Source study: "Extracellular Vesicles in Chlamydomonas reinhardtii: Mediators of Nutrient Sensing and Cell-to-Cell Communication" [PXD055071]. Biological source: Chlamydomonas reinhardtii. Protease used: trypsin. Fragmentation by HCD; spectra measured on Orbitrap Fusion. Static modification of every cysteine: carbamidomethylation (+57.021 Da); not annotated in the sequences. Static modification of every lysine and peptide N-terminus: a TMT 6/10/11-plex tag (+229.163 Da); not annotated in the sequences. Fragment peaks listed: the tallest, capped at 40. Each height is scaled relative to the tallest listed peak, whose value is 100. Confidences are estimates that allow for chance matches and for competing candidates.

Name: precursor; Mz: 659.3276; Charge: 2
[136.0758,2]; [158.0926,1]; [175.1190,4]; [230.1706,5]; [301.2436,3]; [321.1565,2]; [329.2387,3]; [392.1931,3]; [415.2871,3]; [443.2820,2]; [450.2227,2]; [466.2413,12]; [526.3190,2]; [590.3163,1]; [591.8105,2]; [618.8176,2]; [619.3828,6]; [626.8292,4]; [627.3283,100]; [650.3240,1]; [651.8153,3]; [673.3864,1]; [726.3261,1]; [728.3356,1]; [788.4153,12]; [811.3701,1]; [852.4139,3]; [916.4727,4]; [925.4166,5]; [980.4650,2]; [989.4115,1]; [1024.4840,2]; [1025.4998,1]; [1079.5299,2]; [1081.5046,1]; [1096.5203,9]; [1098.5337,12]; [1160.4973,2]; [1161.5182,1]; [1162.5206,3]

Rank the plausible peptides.
VNM[+15.9949]FDQYR
Reliability: secure, 99%

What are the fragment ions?
136.0758 imm(Y) | 158.0926 y1-NH3+ | 175.1190 y1+ | 230.1706 tag ion | 301.2436 a1+ | 321.1565 y2-NH3+ | 329.2387 b1+ | 415.2871 a2+ | 443.2820 b2+ | 466.2413 y3+ | 526.3190 b3-CH4SO+ | 590.3163 b3+ | 627.3283 p-CH4SO++ | 650.3240 p-H2O++ | 673.3864 b4-CH4SO+ | 728.3356 y5+ | 788.4153 b5-CH4SO+ | 811.3701 y6-CH4SO+ | 852.4139 b5+ | 916.4727 b6-CH4SO+ | 925.4166 y7-CH4SO+ | 980.4650 b6+ | 989.4115 y7+ | 1079.5299 b7-CH4SO+